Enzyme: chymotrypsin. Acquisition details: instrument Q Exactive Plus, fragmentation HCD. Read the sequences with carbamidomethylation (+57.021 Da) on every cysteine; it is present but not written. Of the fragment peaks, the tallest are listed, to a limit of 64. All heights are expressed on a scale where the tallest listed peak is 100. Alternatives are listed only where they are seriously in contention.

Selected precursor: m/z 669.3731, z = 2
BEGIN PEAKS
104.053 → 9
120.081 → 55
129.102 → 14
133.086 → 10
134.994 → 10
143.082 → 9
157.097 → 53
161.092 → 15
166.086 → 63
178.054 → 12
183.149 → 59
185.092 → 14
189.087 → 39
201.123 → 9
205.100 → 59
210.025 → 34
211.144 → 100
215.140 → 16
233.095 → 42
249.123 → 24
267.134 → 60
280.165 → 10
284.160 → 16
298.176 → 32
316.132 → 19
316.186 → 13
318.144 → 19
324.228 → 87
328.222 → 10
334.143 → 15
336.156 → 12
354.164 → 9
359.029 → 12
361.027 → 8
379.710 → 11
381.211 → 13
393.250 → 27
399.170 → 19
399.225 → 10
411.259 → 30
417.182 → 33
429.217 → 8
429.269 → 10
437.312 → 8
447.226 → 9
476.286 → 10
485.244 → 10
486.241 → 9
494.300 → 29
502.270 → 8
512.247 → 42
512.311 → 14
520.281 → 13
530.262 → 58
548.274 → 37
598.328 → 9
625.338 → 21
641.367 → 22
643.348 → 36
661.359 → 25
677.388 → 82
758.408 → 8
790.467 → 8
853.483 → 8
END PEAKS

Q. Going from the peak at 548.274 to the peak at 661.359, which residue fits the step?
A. The two peaks differ by 113.085; this matches leucine or isoleucine (L/I), residue mass 113.084.

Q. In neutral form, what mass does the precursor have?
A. (m/z − 1.00728) × 2 = 1336.732 Da.

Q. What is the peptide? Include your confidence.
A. TMTTLIPILSTF
ID confidence: 99%
Close rivals: none in contention

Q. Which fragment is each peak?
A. 104.053 is imm(M); 120.081 is imm(F); 161.092 is int(ST-CO); 166.086 is y(1); 183.149 is int(IP-CO); 189.087 is int(ST); 201.123 is int(LS); 205.100 is a(2); 211.144 is int(IP); 215.140 is int(TL); 233.095 is b(2); 249.123 is y(2)-H2O; 267.134 is y(2); 298.176 is int(TTL-H2O); 316.132 is b(3)-H2O; 316.186 is int(TTL); 324.228 is int(LIP); 328.222 is int(TLI); 334.143 is b(3); 336.156 is y(3)-H2O; 354.164 is y(3); 411.259 is int(PILS); 417.182 is b(4)-H2O; 429.269 is int(TTLI); 437.312 is int(LIPI); 447.226 is int(MTTL); 512.311 is int(PILST); 520.281 is a(5); 530.262 is b(5)-H2O; 548.274 is b(5); 643.348 is b(6)-H2O; 661.359 is b(6); 677.388 is y(6); 758.408 is b(7); 790.467 is y(7); 853.483 is b(8)-H2O

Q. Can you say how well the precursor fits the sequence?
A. From the calculated m/z, 669.3729, an error of +0.3 ppm follows.